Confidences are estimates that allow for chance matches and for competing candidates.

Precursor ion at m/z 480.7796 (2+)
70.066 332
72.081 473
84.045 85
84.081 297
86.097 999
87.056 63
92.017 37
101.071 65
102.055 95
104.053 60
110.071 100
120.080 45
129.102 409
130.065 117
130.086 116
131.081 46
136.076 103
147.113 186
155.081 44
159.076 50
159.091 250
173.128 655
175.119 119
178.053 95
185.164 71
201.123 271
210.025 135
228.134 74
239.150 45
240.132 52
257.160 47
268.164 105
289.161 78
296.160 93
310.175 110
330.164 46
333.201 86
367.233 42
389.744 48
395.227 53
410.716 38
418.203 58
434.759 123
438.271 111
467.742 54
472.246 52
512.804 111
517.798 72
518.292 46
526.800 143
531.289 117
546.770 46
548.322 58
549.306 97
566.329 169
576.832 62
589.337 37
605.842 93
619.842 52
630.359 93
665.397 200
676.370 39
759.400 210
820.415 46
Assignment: (pyro)-QAIVQKYK (high, 99%)
Mods: cyclisation to pyroglutamate on the N-terminus | Molecular formula: C45H73N11O12 | Calculated monoisotopic mass: 959.5440 Da | Bond coverage: 6 of 7 | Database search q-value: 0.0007 | Neutral mass: 959.545 Da | Order taken from the database: Q1-A2
Ion assignments:
y1: 147.113
y2: 310.175
y3: 438.271
y4: 566.329
y5: 665.397
y5^2: 333.201
y6^2: 389.744
b3: 296.160
b4: 395.227
y1-18: 129.102
y1-17: 130.086
y4-18: 548.322
y4-17: 549.306
a1: 84.045
a2: 155.081
a3: 268.164
a4: 367.233
V immonium: 72.081
K-17 immonium: 84.081
L/I immonium: 86.097
Q immonium: 101.071
Y immonium: 136.076
Further peaks fit a co-eluting peptide: SIEVIENR, 2+, precursor 480.26. Ions: y1 175.119, b2 201.123, y2 289.161, b3 330.164, y3 418.203, y4 531.289, y5 630.359, y6 759.400

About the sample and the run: Organisms in this study: Homo sapiens and Mus musculus. Protease: trypsin. Analysis was carried out on Q Exactive.